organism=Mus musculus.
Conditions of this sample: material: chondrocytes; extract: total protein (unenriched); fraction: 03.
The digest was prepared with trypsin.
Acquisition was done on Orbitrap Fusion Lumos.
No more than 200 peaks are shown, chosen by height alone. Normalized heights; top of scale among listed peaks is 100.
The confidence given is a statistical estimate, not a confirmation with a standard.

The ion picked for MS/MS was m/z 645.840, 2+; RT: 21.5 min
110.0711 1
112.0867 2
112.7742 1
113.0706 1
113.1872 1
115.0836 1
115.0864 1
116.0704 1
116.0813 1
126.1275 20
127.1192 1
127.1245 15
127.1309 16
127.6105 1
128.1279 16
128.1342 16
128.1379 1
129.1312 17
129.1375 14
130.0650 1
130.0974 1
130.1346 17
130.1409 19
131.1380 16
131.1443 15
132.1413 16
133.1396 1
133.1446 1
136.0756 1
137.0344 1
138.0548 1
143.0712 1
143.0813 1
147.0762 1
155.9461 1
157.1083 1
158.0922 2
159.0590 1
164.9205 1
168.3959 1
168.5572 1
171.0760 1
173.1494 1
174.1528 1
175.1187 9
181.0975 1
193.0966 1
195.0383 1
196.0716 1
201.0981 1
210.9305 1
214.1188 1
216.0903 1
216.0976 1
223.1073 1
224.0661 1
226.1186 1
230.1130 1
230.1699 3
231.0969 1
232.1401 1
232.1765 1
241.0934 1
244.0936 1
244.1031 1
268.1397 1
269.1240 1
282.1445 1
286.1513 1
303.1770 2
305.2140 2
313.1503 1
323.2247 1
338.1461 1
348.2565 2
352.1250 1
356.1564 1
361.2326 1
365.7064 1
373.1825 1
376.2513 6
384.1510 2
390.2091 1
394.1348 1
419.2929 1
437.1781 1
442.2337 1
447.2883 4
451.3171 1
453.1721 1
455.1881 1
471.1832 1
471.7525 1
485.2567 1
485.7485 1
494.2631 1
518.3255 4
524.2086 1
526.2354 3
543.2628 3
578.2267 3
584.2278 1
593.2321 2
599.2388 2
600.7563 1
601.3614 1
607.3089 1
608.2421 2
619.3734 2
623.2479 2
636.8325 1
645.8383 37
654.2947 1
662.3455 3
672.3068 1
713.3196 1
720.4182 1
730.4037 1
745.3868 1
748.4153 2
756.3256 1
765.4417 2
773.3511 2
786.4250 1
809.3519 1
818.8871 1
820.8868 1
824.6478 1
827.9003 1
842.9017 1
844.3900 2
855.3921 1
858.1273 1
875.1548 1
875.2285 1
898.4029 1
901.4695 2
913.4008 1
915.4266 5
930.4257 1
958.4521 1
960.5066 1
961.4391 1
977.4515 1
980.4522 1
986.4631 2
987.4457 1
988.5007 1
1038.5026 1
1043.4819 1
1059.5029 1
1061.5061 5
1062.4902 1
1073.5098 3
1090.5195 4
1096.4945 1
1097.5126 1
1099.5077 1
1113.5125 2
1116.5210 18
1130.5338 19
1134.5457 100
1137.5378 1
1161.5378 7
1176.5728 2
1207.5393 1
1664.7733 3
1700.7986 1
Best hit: [+304.2071]-AAATEH[+15.9949]SQR 90%
Chemical formula: C46[13C]7H88N16[15N]2O19 | Theoretical neutral mass: 1289.6649 Da | Backbone bonds with an ion: 8 of 8 | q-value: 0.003 | Source protein: 26S proteasome non-ATPase regulatory subunit 3 (Psmd3, P14685) | Location: 53-61 | Organism: Mus musculus
Assignments: 110.0711 [imm H], 112.0867 [imm R-NH3], 126.1275 [tag reporter], 127.1192 [tag reporter], 127.1245 [tag reporter], 127.1309 [tag reporter], 128.1279 [tag reporter], 128.1342 [tag reporter], 128.1379 [tag reporter], 129.1312 [tag reporter], 129.1375 [tag reporter], 130.1346 [tag reporter], 130.1409 [tag reporter], 131.1380 [tag reporter], 131.1443 [tag reporter], 132.1413 [tag reporter], 133.1396 [tag reporter], 133.1446 [tag reporter], 157.1083 [y1-H2O], 158.0922 [y1-NH3], 175.1187 [y1], 286.1513 [y2-NH3], 303.1770 [y2], 305.2140 [tag ion], 348.2565 [a1], 373.1825 [y3-NH3], 376.2513 [b1], 384.1510 [internal TEH[+15.9949]], 390.2091 [y3], 419.2929 [a2], 442.2337 [b6-H2O++], 447.2883 [b2], 455.1881 [internal ATEH[+15.9949]], 471.1832 [internal TEH[+15.9949]S], 485.7485 [b7-H2O++], 518.3255 [b3], 526.2354 [y4-NH3], 543.2628 [y4], 601.3614 [b4-H2O], 619.3734 [b4], 636.8325 [precursor-H2O++], 645.8383 [precursor++], 654.2947 [y5-H2O], 672.3068 [y5], 720.4182 [a5], 730.4037 [b5-H2O], 748.4153 [b5], 756.3256 [y6-NH3], 773.3511 [y6], 844.3900 [y7], 898.4029 [y8-NH3], 901.4695 [b6], 915.4266 [y8], 960.5066 [a7], 988.5007 [b7]